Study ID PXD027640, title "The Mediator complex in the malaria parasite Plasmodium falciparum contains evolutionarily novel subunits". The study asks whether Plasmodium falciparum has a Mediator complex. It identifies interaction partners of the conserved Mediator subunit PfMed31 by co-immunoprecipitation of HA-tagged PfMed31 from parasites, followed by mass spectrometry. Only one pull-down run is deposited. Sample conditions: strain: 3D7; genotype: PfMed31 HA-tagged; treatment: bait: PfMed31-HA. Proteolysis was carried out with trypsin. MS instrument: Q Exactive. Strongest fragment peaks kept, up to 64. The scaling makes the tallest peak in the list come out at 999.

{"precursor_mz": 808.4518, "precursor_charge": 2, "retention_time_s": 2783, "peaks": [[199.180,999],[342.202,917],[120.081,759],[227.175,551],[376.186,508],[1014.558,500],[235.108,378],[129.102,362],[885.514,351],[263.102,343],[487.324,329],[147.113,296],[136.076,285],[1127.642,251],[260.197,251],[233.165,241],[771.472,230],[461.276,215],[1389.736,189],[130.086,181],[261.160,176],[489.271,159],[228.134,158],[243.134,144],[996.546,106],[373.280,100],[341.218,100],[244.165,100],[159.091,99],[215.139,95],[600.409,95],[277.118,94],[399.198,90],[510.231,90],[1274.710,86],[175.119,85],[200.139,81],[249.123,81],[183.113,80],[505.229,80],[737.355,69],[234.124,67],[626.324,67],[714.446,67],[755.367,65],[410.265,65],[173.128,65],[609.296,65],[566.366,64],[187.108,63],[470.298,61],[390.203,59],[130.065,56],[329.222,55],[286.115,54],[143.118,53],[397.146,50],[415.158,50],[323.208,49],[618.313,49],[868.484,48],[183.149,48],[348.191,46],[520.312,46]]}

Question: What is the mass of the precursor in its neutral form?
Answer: Computed: 1614.889 Da. Method: (m/z − 1.00728) × 2.

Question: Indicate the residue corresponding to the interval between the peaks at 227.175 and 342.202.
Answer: Subtraction gives 115.027, which matches the residue mass of aspartate (D) (115.027).

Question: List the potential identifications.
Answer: LLDFLENGNINLLK (good)

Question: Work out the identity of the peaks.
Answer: 120.081 Imm-F, 129.102 y1-H2O, 130.086 y1-NH3, 147.113 y1, 199.180 a2, 200.139 internal-NI-CO, 215.139 internal-LE-CO, 227.175 b2, 228.134 internal-NI, 233.165 internal-FL-CO, 235.108 internal-DF-CO, 243.134 internal-LE, 260.197 y2, 261.160 internal-FL, 263.102 internal-DF, 286.115 internal-NGN, 341.218 internal-INL, 342.202 b3, 373.280 y3, 376.186 internal-LDF, 390.203 internal-FLE, 399.198 internal-NGNI, 415.158 internal-ENGN, 461.276 a4, 470.298 y4-NH3, 487.324 y4, 489.271 b4, 505.229 internal-DFLE, 600.409 y5, 714.446 y6, 771.472 y7, 868.484 y8-NH3, 885.514 y8, 996.546 y9-H2O, 1014.558 y9, 1127.642 y10, 1274.710 y11, 1389.736 y12